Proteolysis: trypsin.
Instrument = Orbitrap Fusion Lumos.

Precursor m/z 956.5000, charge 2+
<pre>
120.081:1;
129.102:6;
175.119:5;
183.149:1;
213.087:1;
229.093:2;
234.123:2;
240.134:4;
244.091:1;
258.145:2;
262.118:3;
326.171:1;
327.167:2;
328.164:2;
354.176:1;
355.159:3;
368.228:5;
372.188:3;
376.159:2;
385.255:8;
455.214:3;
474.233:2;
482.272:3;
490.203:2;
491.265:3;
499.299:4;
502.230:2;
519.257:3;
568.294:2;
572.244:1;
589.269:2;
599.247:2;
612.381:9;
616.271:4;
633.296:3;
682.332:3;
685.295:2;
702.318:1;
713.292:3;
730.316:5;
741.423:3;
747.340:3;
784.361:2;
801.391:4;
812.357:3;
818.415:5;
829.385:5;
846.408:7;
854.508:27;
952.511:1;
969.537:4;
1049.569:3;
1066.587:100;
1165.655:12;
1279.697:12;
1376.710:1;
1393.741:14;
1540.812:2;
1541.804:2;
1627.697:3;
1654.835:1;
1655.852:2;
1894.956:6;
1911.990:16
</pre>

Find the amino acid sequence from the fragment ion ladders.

The precursor at m/z 956.5000 with charge 2+ has a neutral mass of 1910.985 Da.

The y series is read from the C-terminus and starts from water plus a proton (19.018):
y1 175.119: +156.101 = R
y3 385.255: +210.136 = perhaps L/I + P (order unknown)
y4 499.299: +114.044 = N
y5 612.381: +113.082 = L/I
y6 741.423: +129.042 = E
y7 854.508: +113.085 = L/I
y8 969.537: +115.029 = D
y9 1066.587: +97.050 = P
y10 1165.655: +99.068 = V
y11 1279.697: +114.042 = N
y12 1393.741: +114.044 = N
y13 1540.812: +147.071 = F
Last y -> MH+ (whole peptide): 371.18 = a stretch that the mass alone does not identify

b series | from N-terminus | start H+ (1.007):
b2 258.145: +257.138 = perhaps E + K, or R + T (order unknown)
b3 372.188: +114.043 = N
b4 519.257: +147.069 = F
b5 633.296: +114.039 = N
b6 747.340: +114.044 = N
b7 846.408: +99.068 = V

Putting the steps together: <257.138>NFNNVPDLELN<210.136>R. This is not a full sequence. Each L may be isoleucine.

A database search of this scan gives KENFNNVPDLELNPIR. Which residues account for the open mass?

The gap of 257.138 is KE, calculated 257.138.
The gap of 210.136 is PI, calculated 210.137.
The peptide's calculated mass is 1910.985 Da.

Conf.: secure, 99%
What each peak is: 175.119: y1 | 385.255: y3 | 499.299: y4 | 612.381: y5 | 741.423: y6 | 854.508: y7 | 969.537: y8 | 1066.587: y9 | 1165.655: y10 | 1279.697: y11 | 1393.741: y12 | 1540.812: y13 | 258.145: b2 | 372.188: b3 | 519.257: b4 | 633.296: b5 | 747.340: b6 | 846.408: b7 | 368.228: y3-NH3 | 482.272: y4-NH3 | 952.511: y8-NH3 | 1049.569: y9-NH3 | 1376.710: y12-NH3 | 240.134: b2-H2O | 354.176: b3-H2O | 355.159: b3-NH3 | 502.230: b4-NH3 | 616.271: b5-NH3 | 730.316: b6-NH3 | 829.385: b7-NH3 | 818.415: a7 | 1911.990: prec | 213.087: internal-PD | 229.093: internal-NN | 234.123: internal-NF-CO | 244.091: internal-EN | 262.118: internal-NF | 326.171: internal-PDL | 376.159: internal-NFN | 455.214: internal-PDLE | 490.203: internal-NFNN | 568.294: internal-PDLEL | 120.081: immonium F | 1541.804: y13 13C